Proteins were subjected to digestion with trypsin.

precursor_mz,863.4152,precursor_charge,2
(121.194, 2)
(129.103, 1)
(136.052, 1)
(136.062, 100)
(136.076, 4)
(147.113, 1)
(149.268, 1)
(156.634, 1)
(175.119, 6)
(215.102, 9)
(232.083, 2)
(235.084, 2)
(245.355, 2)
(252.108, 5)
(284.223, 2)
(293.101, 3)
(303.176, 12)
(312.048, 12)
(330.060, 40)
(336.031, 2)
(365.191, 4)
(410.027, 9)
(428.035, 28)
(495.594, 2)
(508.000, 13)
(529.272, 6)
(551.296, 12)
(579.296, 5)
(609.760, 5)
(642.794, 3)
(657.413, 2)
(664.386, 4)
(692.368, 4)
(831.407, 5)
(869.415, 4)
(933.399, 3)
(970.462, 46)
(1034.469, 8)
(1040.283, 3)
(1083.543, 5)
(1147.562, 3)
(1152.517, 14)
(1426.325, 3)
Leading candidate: DVINHLTGEAM[Oxidation]PEQR - fairly high
Modified residues: oxidation on M11
Calculated mass: 1724.8152 Da
Neutral mass: 1724.816 Da
Residues the ladder does not order: D1-V2, I3-N4, G8-M11, P12-E13
Peak annotations:
175.119 y1
303.176 y2
529.272 y4
933.399 y8
1034.469 y9
1147.562 y10
642.794 y11++
215.102 b2
579.296 b5
692.368 b6
869.415 y8-CH4SO
970.462 y9-CH4SO
1083.543 y10-CH4SO
551.296 a5